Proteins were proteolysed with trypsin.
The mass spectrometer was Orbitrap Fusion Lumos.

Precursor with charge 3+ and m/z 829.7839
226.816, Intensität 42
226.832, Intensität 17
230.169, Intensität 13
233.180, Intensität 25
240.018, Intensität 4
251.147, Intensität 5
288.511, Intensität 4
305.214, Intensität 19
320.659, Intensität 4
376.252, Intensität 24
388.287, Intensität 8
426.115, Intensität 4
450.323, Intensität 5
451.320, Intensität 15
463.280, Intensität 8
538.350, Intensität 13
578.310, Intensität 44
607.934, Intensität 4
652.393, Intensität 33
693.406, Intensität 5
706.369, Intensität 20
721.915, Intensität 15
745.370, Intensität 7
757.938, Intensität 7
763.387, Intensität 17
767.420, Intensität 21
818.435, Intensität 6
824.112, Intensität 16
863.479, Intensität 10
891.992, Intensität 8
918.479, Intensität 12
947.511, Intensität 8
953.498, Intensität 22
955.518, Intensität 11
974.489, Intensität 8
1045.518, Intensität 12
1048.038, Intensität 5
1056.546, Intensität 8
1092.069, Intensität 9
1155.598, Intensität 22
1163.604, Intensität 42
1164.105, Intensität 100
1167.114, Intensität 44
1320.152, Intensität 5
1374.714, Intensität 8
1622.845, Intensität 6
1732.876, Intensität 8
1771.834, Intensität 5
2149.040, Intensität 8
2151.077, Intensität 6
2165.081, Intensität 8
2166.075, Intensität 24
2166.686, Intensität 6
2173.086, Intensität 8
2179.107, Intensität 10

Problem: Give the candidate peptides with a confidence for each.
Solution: (+304.21)-ASDQGPNAGK(+304.21)WDNSK(+304.21)
Confidence: high, 99%

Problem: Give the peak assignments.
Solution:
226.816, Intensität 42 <unknown>
226.832, Intensität 17 <unknown>
230.169, Intensität 13 <unknown>
233.180, Intensität 25 <unknown>
240.018, Intensität 4 <unknown>
251.147, Intensität 5 <unknown>
288.511, Intensität 4 <unknown>
305.214, Intensität 19 <cleaved tag>
320.659, Intensität 4 <unknown>
376.252, Intensität 24 <b1+>
388.287, Intensität 8 <unknown>
426.115, Intensität 4 <unknown>
450.323, Intensität 5 <unknown>
451.320, Intensität 15 <y1+>
463.280, Intensität 8 <b2+>
538.350, Intensität 13 <y2+>
578.310, Intensität 44 <b3+>
607.934, Intensität 4 <unknown>
652.393, Intensität 33 <y3+>
693.406, Intensität 5 <y6++>
706.369, Intensität 20 <b4+>
721.915, Intensität 15 <y7++>
745.370, Intensität 7 <b5-H2O+>
757.938, Intensität 7 <unknown>
763.387, Intensität 17 <b5+>
767.420, Intensität 21 <y4+>
818.435, Intensität 6 <unknown>
824.112, Intensität 16 <precursor-NH3+++>
863.479, Intensität 10 <unknown>
891.992, Intensität 8 <unknown>
918.479, Intensität 12 <b12++>
947.511, Intensität 8 <unknown>
953.498, Intensität 22 <y5+>
955.518, Intensität 11 <y12++>
974.489, Intensität 8 <b7+>
1045.518, Intensität 12 <b8+>
1048.038, Intensität 5 <y14-NH3++>
1056.546, Intensität 8 <y14++>
1092.069, Intensität 9 <unknown>
1155.598, Intensität 22 <unknown>
1163.604, Intensität 42 <unknown>
1164.105, Intensität 100 <unknown>
1167.114, Intensität 44 <unknown>
1320.152, Intensität 5 <unknown>
1374.714, Intensität 8 <unknown>
1622.845, Intensität 6 <unknown>
1732.876, Intensität 8 <unknown>
1771.834, Intensität 5 <unknown>
2149.040, Intensität 8 <unknown>
2151.077, Intensität 6 <unknown>
2165.081, Intensität 8 <unknown>
2166.075, Intensität 24 <unknown>
2166.686, Intensität 6 <unknown>
2173.086, Intensität 8 <unknown>
2179.107, Intensität 10 <unknown>

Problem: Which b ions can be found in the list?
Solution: b1, b2, b3, b4, b5, b7, b8 and b12.